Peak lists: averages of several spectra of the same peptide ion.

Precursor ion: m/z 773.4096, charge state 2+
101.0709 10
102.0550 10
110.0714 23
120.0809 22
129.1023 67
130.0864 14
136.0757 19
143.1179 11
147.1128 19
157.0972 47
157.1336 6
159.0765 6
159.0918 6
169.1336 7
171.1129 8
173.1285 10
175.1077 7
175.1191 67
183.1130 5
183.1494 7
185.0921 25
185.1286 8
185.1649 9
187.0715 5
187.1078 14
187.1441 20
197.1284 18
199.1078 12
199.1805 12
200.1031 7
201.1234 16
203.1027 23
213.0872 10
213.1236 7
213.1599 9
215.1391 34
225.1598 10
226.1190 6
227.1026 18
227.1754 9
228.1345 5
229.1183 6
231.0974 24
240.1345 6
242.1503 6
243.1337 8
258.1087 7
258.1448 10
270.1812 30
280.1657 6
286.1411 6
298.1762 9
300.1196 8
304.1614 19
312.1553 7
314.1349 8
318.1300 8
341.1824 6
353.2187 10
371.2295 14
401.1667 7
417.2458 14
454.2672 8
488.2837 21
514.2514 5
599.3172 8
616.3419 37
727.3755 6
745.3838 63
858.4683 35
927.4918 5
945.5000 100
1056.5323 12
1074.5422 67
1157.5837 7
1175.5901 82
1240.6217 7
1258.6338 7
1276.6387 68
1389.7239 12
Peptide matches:
1. GVLTTESIEQAIER | firm, 99%
Chemical formula: C65H112N18O25 | Share of listed intensity explained: 77% | Source protein: 6,7-dimethyl-8-ribityllumazine synthase (ribE, P61714) | Protein positions: 115-128 | Species: Escherichia coli | Order not shown by the fragments: G1-V2
Fragment annotation:
immonium Q: 101.07
immonium E: 102.06
a2: 129.10
b2: 157.10
int AI-28: 157.13
int SI-28: 173.13
int TT-28: 175.11
y1: 175.12
int SI-18: 183.11
int TT-18: 185.09
int AI: 185.13
int VL-28: 185.16
int LT-28: 187.14
int LT-18: 197.13
int QA: 200.10
int SI: 201.12
int TT: 203.10
int TE-18: 213.09
int VL: 213.16
int LT: 215.14
int TE: 231.10
int IE: 243.13
int EQ: 258.11
b3: 270.18
int TES-18: 300.12
y2: 304.16
int TES: 318.13
b4-18: 353.22
b4: 371.23
y3: 417.25
b5-18: 454.27
y4: 488.28
y5-17: 599.32
y5: 616.34
y6-18: 727.38
y6: 745.38
y7: 858.47
y8-18: 927.49
y8: 945.50
y9-18: 1056.53
y9: 1074.54
y10-18: 1157.58
y10: 1175.59
y11-18: 1258.63
y11: 1276.64
y12: 1389.72

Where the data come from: Derived from Escherichia coli. Fragmentation = HCD.